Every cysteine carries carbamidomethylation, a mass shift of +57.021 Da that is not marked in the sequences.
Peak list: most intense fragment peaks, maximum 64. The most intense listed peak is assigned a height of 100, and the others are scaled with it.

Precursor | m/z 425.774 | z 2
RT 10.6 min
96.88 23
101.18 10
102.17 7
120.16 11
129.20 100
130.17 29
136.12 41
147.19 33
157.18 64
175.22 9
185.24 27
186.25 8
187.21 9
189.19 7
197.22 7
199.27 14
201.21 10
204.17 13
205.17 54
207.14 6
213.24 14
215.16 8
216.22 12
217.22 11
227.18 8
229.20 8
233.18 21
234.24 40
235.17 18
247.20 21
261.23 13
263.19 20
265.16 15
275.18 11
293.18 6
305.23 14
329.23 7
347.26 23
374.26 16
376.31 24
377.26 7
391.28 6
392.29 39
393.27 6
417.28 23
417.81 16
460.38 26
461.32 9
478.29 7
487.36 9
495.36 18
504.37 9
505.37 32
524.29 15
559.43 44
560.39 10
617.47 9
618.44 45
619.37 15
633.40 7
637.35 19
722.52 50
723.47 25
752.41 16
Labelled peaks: 101.18 (a1); 129.20 (y1-H2O); 136.12 (imm. Y); 147.19 (y1); 216.22 (y2-H2O); 234.24 (y2); 275.18 (b2-NH3); 329.23 (y3-H2O); 347.26 (y3); 374.26 (b3-NH3); 391.28 (b3); 460.38 (y4); 461.32 (y4 13C); 487.36 (b4-NH3); 504.37 (b4); 559.43 (y5); 560.39 (y5 13C); 617.47 (b5); 722.52 (y6); 723.47 (y6 13C)
Peptide: KYVLLSK
Probability: 0.99
Also possible: n/a
PTMs: none
Chemical formula: C41H71N9O10
Calculated mass: 849.5324 Da
Explained intensity: 39%
Bonds covered: 6 of 6

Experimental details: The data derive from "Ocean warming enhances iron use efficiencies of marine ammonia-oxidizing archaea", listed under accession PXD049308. The sample under study is from Nitrosopumilus maritimus SCM1. Mid-exponential cells; proteins extracted by modified bead-beating method, trypsin digested; LC-MS/MS on Dionex nanoLC coupled to Thermo Orbitrap Fusion. The sample: strain: SCM1; material: whole cells; medium: trace metal clean medium with 1 mM ammonia. Enzymatic digestion was performed using trypsin. The spectra were recorded on Orbitrap Fusion. Low-resolution MS/MS; allow 0.5 m/z on fragment masses.